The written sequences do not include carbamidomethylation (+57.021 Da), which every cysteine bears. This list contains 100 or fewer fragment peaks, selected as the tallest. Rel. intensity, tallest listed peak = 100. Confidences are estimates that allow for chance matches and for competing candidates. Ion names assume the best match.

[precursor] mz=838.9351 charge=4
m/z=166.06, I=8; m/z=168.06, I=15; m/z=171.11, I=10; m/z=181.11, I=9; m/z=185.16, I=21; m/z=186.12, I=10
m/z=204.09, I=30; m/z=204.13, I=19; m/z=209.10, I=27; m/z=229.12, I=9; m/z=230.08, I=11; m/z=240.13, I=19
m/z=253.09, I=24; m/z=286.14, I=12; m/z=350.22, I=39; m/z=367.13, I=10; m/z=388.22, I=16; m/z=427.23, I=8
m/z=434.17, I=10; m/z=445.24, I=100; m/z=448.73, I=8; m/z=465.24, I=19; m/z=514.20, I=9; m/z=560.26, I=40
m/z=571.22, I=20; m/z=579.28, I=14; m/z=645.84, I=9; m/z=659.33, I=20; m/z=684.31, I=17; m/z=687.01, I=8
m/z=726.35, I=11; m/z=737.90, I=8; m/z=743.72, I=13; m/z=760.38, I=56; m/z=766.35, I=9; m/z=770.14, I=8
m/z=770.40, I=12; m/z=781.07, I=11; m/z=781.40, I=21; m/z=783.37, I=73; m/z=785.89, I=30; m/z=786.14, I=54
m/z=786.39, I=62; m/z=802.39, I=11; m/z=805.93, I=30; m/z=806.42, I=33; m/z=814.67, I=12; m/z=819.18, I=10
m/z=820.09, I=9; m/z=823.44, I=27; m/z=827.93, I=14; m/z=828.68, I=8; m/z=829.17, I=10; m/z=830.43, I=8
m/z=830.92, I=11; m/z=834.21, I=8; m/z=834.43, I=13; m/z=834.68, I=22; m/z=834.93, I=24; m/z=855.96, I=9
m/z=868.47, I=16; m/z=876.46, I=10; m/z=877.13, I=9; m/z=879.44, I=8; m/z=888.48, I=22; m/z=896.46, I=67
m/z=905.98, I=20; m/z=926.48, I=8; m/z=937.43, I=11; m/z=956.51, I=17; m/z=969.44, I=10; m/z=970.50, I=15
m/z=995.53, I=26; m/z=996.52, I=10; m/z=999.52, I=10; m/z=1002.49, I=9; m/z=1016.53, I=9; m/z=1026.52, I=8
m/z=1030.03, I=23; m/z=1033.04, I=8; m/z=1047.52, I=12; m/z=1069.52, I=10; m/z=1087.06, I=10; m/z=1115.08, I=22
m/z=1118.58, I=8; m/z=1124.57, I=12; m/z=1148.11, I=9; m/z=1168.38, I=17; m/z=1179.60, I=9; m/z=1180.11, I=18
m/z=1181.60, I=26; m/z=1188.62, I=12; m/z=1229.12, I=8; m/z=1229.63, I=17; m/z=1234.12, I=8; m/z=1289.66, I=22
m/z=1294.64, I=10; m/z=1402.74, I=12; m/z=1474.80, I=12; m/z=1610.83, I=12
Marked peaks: y2 +GK 204.13; y4 +PS 388.22; y5 +G 445.24; y6 +D 560.26; y7 +V 659.33; y8 +T 760.38; y9 +K 888.48; y10 +Q 1016.53; y12 +AT 1188.62; y13 +T 1289.66; y14 +I 1402.74; y16 +HA 1610.83; y16^2 805.93; y18^2 +TV 905.98; y19^2 +T 956.51; y20^2 +M[Oxidation] 1030.03; y20^3 687.01; y22^2 +GL 1115.08; y22^3 743.72; y23^2 +E 1179.60; y24^2 +V 1229.12; y26^3 +GI 876.46; y30^3 1047.52; y30^4 785.89; b3 +VIH 350.22; b4 +D 465.24; b5 +N 579.28; b6 +F 726.35; b7 +G 783.37; b8 +I 896.46; b8^2 448.73; b9 +V 995.53; b10 +E 1124.57; b11 +G 1181.60; b21^2 1118.58; b31^3 1069.52; y2-H2O 186.12; y5-H2O 427.23; y10-NH3 999.52; b7-NH3 766.35; b8-NH3 879.44; a2 185.16; a8 868.47; precursor-H2O^4 834.43; precursor-NH3^4 834.68; int(GI) 171.11; int(HA-CO) 181.11; int(HA) 209.10; int(VE) 229.12; int(DN) 230.08; int(HD) 253.09; int(VEG) 286.14; int(HDN) 367.13; int(DNFG) 434.17; int(HDNF) 514.20; y30^4+i 786.14; y30^4+2i 786.39; y16^2+i 806.42; precursor-NH3^4+i 834.93; y23^2+i 1180.11
Peptide call: VIHDNFGIVEGLM[Oxidation]TTVHAITATQKTVDGPSGK
Match confidence: 99%
Formula: C146H238N40O48S
Precursor mass error: -0.6 ppm
Cleavages seen: 27 of 31
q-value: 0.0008
Precursor neutral mass: 3351.711 Da
Residues whose order the peaks leave open: V1-I2, T15-V16, H17-A18, P29-S30

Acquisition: The protein sample was treated with trypsin for digestion. The experiment used HCD for fragmentation.